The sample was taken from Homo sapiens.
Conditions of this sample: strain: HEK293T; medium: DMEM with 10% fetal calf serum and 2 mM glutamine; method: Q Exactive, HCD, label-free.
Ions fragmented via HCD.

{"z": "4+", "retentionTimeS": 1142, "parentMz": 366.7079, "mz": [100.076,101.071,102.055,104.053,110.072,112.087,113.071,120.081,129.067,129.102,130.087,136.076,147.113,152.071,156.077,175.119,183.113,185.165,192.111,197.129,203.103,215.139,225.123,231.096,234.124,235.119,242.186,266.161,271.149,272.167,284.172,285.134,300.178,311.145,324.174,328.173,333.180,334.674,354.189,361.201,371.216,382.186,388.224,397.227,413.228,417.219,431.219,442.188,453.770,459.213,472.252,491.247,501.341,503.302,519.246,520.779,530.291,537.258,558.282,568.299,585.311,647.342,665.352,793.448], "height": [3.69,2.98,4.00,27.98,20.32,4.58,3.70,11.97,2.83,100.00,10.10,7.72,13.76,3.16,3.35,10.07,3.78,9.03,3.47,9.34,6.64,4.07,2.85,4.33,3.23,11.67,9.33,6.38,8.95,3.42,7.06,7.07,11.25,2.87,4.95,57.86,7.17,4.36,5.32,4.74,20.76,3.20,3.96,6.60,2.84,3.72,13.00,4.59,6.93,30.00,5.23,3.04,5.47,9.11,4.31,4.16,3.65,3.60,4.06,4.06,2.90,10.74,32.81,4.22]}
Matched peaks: y1 +K 147.113 | y2 +H 284.172 | y4 +HF 568.299 | y5 +P 665.352 | y5^2 333.180 | y6 +K 793.448 | y6^2 397.227 | y7^2 +L 453.770 | y8^2 +V 503.302 | b2 +RN 271.149 | b3 +G 328.173 | b4 +M 459.213 | b5 +V 558.282 | y1-H2O 129.102 | y1-NH3 130.087 | y2-H2O 266.161 | y3-H2O 413.228 | b3-NH3 311.145 | b3-NH3^2 156.077 | b4-NH3 442.188 | a3 300.178 | a4 431.219 | a5 530.291 | internal-PH 235.119 | internal-LK 242.186 | internal-HF 285.134 | internal-PHF 382.186 | internal-PHFH 519.246 | imm. M 104.053 | imm. H 110.072 | imm. R-NH3 112.087 | imm. F 120.081
Proposed peptides: {"RNGMVLKPHFHK": 0.99}
Elemental formula: C66H106N22O14S | Calculated monoisotopic mass: 1462.7980 Da | Matched intensity: 72% | Backbone bonds with an ion: 9 of 11 | Precursor neutral mass: 1462.802 Da | Order not shown by the fragments: R1-N2, H9-F10